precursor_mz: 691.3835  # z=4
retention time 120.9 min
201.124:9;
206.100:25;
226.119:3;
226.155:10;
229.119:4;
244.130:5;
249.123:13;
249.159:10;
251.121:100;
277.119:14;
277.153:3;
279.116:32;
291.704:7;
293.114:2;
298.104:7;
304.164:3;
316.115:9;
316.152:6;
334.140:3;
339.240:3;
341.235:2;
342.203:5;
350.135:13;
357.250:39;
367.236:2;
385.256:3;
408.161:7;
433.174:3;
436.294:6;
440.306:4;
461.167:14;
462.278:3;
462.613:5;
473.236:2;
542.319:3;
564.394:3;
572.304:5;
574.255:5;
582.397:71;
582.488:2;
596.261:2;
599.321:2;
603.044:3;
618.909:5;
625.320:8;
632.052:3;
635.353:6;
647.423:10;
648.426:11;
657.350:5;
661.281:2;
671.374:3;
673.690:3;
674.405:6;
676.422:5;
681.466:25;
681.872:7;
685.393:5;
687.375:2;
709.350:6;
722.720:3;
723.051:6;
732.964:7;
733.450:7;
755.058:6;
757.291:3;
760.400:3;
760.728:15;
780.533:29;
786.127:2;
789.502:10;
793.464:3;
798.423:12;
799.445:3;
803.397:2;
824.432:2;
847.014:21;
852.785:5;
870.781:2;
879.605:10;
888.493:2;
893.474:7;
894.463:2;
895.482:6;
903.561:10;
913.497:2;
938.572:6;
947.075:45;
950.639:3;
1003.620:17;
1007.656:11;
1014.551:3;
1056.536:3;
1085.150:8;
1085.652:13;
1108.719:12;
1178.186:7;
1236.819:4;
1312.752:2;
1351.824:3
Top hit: MFEGEYLSLDLLDKTGAVVVPKPIK
Match confidence: 99%
Molecular formula: C128H208N28O37S
Calculated monoisotopic mass: 2761.4976 Da
Precursor error: +2.6 ppm
Backbone bonds with an ion: 19 of 24
Observed mass: 2761.505 Da
Order not fixed by the main ion series: M1-F2, G4-E5, P21-K22, P23-K25
Fragment annotation: internal-LS = 201.124, internal-PK = 226.155, internal-LD = 229.119, internal-DK = 244.130, internal-FE-CO = 249.123, internal-YL-CO = 249.159, a2 = 251.121, internal-FE = 277.119, internal-YL = 277.153, b2 = 279.116, y5 2+ = 291.704, internal-EY = 293.114, internal-EGE-H2O = 298.104, internal-EGE = 316.115, internal-SLD = 316.152, internal-FEG = 334.140, y3-H2O = 339.240, y6 2+ = 341.235, internal-LDL = 342.203, internal-GEY = 350.135, y3 = 357.250, b3 = 408.161, internal-PKPI = 436.294, y8 2+ = 440.306, y5 = 582.397, y12 2+ = 618.909, y13 2+ = 676.422, y6 = 681.466, y14 2+ = 732.964, b6 = 757.291, y7 = 780.533, y15 2+ = 789.502, y16 2+ = 847.014, y8 = 879.605, y17 2+ = 903.561, y18-NH3 2+ = 938.572, y18 2+ = 947.075, y9 = 950.639, y19 2+ = 1003.620, y10 = 1007.656, y20 2+ = 1085.150, y20 2+ 13C = 1085.652, y11 = 1108.719, y22 2+ = 1178.186, y12 = 1236.819, y13 = 1351.824

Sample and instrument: The sample was sourced from Nematostella vectensis. Enzyme used for proteolysis: trypsin. How were the spectra acquired? On Q Exactive, using HCD.